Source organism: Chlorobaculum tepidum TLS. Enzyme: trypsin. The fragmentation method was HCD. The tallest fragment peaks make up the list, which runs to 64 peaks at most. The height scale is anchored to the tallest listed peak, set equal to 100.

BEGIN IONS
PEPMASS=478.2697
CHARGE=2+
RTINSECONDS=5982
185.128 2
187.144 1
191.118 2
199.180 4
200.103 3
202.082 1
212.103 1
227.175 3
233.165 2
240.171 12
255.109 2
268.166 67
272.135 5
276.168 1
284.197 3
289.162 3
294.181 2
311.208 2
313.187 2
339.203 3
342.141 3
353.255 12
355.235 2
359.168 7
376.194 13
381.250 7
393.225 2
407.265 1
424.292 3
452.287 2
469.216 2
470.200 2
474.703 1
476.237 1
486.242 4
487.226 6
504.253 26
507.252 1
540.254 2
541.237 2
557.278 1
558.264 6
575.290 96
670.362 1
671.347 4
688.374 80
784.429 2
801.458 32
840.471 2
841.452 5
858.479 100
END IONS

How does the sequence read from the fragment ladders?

Precursor record: m/z 478.2697 | charge 2+ | neutral mass 954.525 Da.

y ladder, starting at 19.018 for water plus a proton, read from the C-terminus:
y2 289.162: +270.144 = a gap consistent with N + R
y3 376.194: +87.032 = S
y4 504.253: +128.059 = Q
y5 575.290: +71.037 = A
y6 688.374: +113.084 = L/I
y7 801.458: +113.084 = L/I
y8 858.479: +57.021 = G
The gap from the last y ion to the whole peptide (MH+) is 97.05, which corresponds to P

b series, read from the N-terminus, starting from a proton (1.007):
b? 268.166: +267.159 = a stretch of undetermined residues
b? 381.250: +113.084 = L/I
b? 452.287: +71.037 = A

Combined: PGLLAQS[270.144 Da]. These steps give only the mass of each gap. Each L may be isoleucine.

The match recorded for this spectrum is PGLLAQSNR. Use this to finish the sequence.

270.144: NR, 270.144 by calculation
The whole peptide comes to 954.525 Da, against 954.525 measured.

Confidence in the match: 99%
What each peak is: 185.128 -> int. LA | 199.180 -> int. LL-28 | 200.103 -> int. AQ | 202.082 -> int. SN | 227.175 -> int. LL | 240.171 -> a3 | 268.166 -> b3 | 272.135 -> y2-17 | 284.197 -> int. GLL | 289.162 -> y2 | 313.187 -> int. LAQ | 353.255 -> a4 | 355.235 -> int. GLLA | 359.168 -> y3-17 | 376.194 -> y3 | 381.250 -> b4 | 424.292 -> a5 | 452.287 -> b5 | 486.242 -> y4-18 | 487.226 -> y4-17 | 504.253 -> y4 | 557.278 -> y5-18 | 558.264 -> y5-17 | 575.290 -> y5 | 670.362 -> y6-18 | 671.347 -> y6-17 | 688.374 -> y6 | 784.429 -> y7-17 | 801.458 -> y7 | 840.471 -> y8-18 | 841.452 -> y8-17 | 858.479 -> y8